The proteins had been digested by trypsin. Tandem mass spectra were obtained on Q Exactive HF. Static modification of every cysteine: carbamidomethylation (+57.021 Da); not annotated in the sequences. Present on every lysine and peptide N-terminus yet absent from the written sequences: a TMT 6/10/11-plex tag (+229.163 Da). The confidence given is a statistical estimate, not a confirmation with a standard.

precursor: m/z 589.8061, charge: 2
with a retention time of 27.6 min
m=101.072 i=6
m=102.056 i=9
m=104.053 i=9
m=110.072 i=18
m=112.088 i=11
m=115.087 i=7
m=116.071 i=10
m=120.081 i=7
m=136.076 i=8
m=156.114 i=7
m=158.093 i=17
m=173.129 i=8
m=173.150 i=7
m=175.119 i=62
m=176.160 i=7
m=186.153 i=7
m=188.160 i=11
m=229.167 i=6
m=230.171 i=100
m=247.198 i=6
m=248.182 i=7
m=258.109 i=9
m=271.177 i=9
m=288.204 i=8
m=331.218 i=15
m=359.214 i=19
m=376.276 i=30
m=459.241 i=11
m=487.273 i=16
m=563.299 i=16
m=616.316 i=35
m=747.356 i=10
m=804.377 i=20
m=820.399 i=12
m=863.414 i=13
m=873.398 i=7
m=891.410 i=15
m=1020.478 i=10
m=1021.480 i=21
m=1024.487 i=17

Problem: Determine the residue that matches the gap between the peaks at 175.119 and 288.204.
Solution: The match is leucine or isoleucine (L/I): gap 113.085, residue mass 113.084.

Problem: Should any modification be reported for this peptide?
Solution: No, nothing to report.

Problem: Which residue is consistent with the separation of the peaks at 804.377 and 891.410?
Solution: The residue mass of serine (S) is 87.032, which matches the gap of 87.033.

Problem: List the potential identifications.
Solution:
1. EQEMGSLR	almost certain, 99%

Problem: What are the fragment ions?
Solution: imm Q at 101.072; imm E at 102.056; imm M at 104.053; imm R-NH3 at 112.088; y1-NH3 at 158.093; y1 at 175.119; intact tag at 230.171; QE internal at 258.109; y2-NH3 at 271.177; y2 at 288.204; a1 at 331.218; b1 at 359.214; b2 at 487.273; y5 at 563.299; b3 at 616.316; b4 at 747.356; b5 at 804.377; y7 at 820.399; a6 at 863.414; b6-H2O at 873.398; b6 at 891.410